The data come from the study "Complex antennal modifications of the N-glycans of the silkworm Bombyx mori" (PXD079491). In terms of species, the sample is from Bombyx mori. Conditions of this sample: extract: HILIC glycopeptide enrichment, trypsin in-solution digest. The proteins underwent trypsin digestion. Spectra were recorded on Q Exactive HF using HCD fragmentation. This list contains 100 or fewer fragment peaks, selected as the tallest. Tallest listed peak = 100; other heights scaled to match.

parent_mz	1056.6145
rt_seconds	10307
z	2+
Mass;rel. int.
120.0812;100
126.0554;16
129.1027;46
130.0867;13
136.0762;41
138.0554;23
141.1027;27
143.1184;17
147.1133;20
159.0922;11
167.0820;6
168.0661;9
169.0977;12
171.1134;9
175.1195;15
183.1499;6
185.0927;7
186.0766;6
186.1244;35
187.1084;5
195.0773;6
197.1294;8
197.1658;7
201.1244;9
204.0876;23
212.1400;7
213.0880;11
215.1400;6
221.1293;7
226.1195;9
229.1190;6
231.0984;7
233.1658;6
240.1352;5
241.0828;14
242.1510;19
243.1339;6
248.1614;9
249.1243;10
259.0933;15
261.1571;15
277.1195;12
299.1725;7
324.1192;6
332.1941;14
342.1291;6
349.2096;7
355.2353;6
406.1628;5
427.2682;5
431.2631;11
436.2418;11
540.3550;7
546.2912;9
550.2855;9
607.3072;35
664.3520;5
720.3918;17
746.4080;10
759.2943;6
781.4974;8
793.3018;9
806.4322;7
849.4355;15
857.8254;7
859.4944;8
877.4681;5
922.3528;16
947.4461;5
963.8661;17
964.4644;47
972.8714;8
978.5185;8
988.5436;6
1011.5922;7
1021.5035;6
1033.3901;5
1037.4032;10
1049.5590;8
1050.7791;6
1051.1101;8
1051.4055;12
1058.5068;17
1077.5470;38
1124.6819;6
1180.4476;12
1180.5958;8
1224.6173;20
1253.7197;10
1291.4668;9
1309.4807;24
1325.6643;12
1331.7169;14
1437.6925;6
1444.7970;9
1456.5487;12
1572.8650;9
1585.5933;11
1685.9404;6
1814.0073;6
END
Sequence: (cam)-KLQIQITELELSLDVANK
How sure: about even
Also possible: K(cam)LQIQITELELSLDVANK [less likely]
The fragments leave the site open.
Observed mass: 2111.214 Da
Assignments for the leading candidate: y1-H2O at 129.1027; y1-NH3 at 130.0867; y1 at 147.1133; b1 at 186.1244; y2 at 261.1571; y3 at 332.1941; internal-LQI at 355.2353; b3 at 427.2682; y4 at 431.2631; b4 at 540.3550; y5 at 546.2912; y7 at 746.4080; b6 at 781.4974; y8 at 859.4944; y9 at 988.5436; b8 at 1011.5922; b9 at 1124.6819; b10 at 1253.7197; y12 at 1331.7169; y13 at 1444.7970; y14 at 1572.8650; y15 at 1685.9404; y16 at 1814.0073